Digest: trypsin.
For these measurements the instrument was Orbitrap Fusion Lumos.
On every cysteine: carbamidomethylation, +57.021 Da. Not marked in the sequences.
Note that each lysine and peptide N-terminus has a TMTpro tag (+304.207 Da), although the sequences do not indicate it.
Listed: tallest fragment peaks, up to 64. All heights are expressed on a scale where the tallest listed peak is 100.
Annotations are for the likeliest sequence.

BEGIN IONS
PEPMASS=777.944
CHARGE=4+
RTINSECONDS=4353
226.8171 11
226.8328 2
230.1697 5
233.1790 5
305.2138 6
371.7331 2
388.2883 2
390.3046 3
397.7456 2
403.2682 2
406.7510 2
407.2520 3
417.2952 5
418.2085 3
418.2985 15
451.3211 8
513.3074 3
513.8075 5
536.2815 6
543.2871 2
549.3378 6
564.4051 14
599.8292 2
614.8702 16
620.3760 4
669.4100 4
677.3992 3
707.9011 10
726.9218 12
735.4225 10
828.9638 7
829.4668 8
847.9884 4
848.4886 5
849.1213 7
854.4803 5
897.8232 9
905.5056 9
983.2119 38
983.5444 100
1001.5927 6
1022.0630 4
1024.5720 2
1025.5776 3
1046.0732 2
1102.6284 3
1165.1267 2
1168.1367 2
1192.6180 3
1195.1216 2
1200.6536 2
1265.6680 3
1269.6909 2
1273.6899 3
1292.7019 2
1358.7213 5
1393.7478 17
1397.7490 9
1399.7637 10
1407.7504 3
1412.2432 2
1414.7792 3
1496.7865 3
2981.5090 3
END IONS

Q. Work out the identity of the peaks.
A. 451.3211 [y1], 564.4051 [y2], 1001.5927 [y6], 614.8702 [y8++], 707.9011 [y10++], 828.9638 [y12++], 1102.6284 [y14++], 735.4225 [y14+++], 897.8232 [y19+++], 418.2985 [b1], 549.3378 [b2], 620.3760 [b3], 677.3992 [b4], 905.5056 [b6], 669.4100 [b7++], 726.9218 [b8++], 847.9884 [b10++], 849.1213 [b18+++], 1046.0732 [b14-NH3++], 390.3046 [a1], 305.2138 [tag ion], 829.4668 [y12++ iso1], 848.4886 [b10++ iso1]

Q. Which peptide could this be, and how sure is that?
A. IMAGIDKDIEGEARPQPDIK
Conf.: very high, 99%

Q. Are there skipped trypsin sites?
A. missed=1; after K7.